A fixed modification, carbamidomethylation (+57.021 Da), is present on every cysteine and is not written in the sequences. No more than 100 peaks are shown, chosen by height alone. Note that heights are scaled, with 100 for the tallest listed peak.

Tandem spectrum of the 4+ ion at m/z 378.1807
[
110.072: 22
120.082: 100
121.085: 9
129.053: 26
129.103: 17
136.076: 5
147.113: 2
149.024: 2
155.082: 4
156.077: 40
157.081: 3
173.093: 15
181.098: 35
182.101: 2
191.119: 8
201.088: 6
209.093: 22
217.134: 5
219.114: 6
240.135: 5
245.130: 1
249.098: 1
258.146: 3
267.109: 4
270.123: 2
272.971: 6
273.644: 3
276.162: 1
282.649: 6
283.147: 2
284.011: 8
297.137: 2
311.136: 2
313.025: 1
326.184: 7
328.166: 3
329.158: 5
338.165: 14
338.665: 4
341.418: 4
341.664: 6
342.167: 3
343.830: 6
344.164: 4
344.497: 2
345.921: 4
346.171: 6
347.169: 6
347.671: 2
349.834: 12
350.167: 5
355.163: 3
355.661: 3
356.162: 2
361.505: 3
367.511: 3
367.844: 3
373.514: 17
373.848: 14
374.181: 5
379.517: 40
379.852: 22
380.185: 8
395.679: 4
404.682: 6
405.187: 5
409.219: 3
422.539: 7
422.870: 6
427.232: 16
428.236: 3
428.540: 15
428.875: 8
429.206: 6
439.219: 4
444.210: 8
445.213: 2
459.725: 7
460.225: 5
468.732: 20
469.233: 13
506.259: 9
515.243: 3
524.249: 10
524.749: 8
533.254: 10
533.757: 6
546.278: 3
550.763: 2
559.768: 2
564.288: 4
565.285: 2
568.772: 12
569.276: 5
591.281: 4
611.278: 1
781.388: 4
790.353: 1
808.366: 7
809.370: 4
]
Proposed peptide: EPFAEKDEHTGIH
ID confidence: almost certain, 99%
Modified residues: none
Chemical formula: C66H96N18O23
Error: +2.7 ppm
Bonds covered: 11 of 12
Protein: Protein FAM9A (FAM9A, Q8IZU1)
Location: 104-116
Neutral mass: 1508.694 Da
What each peak is: immonium H (110.07), immonium F (120.08), immonium F iso1 (121.09), y1 (156.08), y1 iso1 (157.08), internal AE-28 (173.09), internal FA-28 (191.12), internal AE (201.09), b2-18 (209.09), internal PF-28 (217.13), internal FA (219.11), internal EK-18 (240.14), internal PF (245.13), internal EH-18 (249.10), internal EK (258.15), internal EH (267.11), y7^3 (270.12), y5-18^2 (273.64), y5^2 (282.65), y3 (326.18), y6-18^2 (338.17), y6-18^2 iso1 (338.67), y12^4 (345.92), a3 (346.17), y6^2 (347.17), y6^2 iso1 (347.67), y7-18^2 (395.68), y7^2 (404.68), y7^2 iso1 (405.19), y4-18 (409.22), y4 (427.23), y4 iso1 (428.24), y11^3 (428.54), y11^3 iso1 (428.88), y11^3 iso2 (429.21), internal AEKD (444.21), internal PFAE (445.21), y8-18^2 (459.73), y8-18^2 iso1 (460.23), y8^2 (468.73), y8^2 iso1 (469.23), y9-18^2 (524.25), y9-18^2 iso1 (524.75), y9^2 (533.25), y9^2 iso1 (533.76), y5-18 (546.28), y10-18^2 (559.77), y5 (564.29), y10^2 (568.77), y10^2 iso1 (569.28), y7-18 (790.35), y7 (808.37), y7 iso1 (809.37)

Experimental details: The biological material was derived from Homo sapiens. Fragmentation by HCD.